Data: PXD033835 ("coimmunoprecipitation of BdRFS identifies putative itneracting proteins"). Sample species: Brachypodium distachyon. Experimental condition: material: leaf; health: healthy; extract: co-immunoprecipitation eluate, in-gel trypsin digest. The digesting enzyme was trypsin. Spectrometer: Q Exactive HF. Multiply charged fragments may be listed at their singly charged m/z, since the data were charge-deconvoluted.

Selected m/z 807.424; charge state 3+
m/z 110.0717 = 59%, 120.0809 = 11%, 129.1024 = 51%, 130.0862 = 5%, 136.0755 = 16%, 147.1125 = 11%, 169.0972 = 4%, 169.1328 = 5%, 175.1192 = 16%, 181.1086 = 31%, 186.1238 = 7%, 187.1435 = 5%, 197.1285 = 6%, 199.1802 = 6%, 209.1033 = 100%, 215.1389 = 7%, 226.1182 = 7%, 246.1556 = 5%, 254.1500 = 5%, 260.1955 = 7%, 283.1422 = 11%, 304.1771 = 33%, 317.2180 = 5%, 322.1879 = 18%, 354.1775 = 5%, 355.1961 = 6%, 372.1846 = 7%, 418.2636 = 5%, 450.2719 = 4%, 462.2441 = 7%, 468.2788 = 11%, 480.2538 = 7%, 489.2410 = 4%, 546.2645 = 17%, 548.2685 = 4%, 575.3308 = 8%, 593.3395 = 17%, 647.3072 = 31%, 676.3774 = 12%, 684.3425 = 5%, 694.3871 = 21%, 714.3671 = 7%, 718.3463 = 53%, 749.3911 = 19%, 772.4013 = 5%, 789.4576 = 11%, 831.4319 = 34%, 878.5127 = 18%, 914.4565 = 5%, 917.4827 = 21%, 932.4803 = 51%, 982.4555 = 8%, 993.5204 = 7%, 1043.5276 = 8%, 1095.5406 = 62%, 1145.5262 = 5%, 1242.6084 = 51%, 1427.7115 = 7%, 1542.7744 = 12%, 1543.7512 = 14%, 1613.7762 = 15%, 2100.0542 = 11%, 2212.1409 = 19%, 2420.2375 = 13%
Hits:
- HALGTITIAN[Deamidated]GKFYTLATGANER, firm
Molecular formula: C107H170N30O34 | Calculated mass: 2419.2496 Da | Intensity explained: 77% | Backbone bonds with an ion: 17 of 22 | Protein's organism: Brachypodium distachyon | Measured neutral mass: 2419.250 Da
Peak assignments:
b2	209.1033
y10	1095.5406
imm. H	110.0717
y7	718.3463
y11	1242.6084
y9	932.4803
y8	831.4319
b3-H2O	304.1771
y6	647.3072
a2	181.1086
b7	694.3871
y21	2212.1409
b3	322.1879
b9	878.5127
b6	593.3395
y5	546.2645
imm. Y	136.0755
y1	175.1192
y15	1613.7762
precursor	2420.2375
b7-H2O	676.3774
y14	1542.7744
b21-NH3	2100.0542
b8-H2O	789.4576
imm. F	120.0809
b6-H2O	575.3308
b5-H2O	462.2441
AN[Deamidated]GK internal	372.1846
GK internal	186.1238
y13	1427.7115
b10	993.5204
b5	480.2538
y13^2	714.3671
TI internal	215.1389
TI-H2O internal	197.1285
y17^2	914.4565
TI-CO internal	187.1435
y10^2	548.2685
y4	489.2410